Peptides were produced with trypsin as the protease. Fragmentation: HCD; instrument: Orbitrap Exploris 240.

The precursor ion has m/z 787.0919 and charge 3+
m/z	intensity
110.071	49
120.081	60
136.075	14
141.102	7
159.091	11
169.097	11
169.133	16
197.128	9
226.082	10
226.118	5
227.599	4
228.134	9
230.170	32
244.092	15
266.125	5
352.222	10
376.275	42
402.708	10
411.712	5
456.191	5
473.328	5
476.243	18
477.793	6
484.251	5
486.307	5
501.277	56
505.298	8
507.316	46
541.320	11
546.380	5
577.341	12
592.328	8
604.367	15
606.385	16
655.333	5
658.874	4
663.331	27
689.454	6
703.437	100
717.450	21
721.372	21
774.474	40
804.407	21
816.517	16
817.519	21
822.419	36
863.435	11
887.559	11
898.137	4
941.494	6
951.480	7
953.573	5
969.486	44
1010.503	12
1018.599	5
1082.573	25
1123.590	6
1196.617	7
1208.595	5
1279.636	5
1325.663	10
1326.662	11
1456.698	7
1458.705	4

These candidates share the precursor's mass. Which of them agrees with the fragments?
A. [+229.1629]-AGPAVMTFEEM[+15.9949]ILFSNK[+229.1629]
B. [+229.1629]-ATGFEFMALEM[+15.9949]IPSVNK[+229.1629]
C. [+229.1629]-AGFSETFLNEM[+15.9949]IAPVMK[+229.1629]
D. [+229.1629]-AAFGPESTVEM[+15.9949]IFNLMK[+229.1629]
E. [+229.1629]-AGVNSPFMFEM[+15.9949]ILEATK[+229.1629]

The answer is C, [+229.1629]-AGFSETFLNEM[+15.9949]IAPVMK[+229.1629]. Matching the b and y ions to the spectrum gives 2 for A, 2 for B, 15 for C, 2 for D and 2 for E.

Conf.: probable
Peak labels:
m/z 376.275: y1
m/z 507.316: y2
m/z 606.385: y3
m/z 703.437: y4
m/z 352.222: y4++
m/z 774.474: y5
m/z 887.559: y6
m/z 505.298: b3
m/z 592.328: b4
m/z 721.372: b5
m/z 822.419: b6
m/z 969.486: b7
m/z 1082.573: b8
m/z 1196.617: b9
m/z 1325.663: b10
m/z 804.407: b6-H2O
m/z 951.480: b7-H2O
m/z 941.494: a7
m/z 141.102: internal AP-CO
m/z 169.097: internal AP
m/z 169.133: internal PV-CO
m/z 197.128: internal PV
m/z 226.082: internal NE-H2O
m/z 228.134: internal LN
m/z 244.092: internal NE
m/z 120.081: imm. F
m/z 230.170: whole tag
m/z 1326.662: b10 M+1